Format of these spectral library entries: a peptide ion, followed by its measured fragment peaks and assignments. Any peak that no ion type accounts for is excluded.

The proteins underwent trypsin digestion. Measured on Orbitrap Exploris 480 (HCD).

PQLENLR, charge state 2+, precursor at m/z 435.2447
112.087 2 R-17 immonium
157.108 1 y1-18
158.092 3 y1-17
175.119 23 y1
198.123 20 a2
209.092 2 b2-17
225.123 2 LE-18 internal
226.118 37 b2
243.134 2 LE internal
244.093 2 EN internal
271.177 3 y2-17
288.203 5 y2
339.202 3 b3
357.177 3 LEN internal
377.713 14 y6-18(2+)
385.219 5 y3-17
402.245 16 y3
426.732 12 precursor-17(2+)
470.260 1 LENL internal
513.276 4 y4-18
514.259 3 y4-17
531.288 29 y4
626.361 1 y5-18
644.372 100 y5
754.420 12 y6-18
755.404 36 y6-17
772.430 79 y6
Confidence: 0.99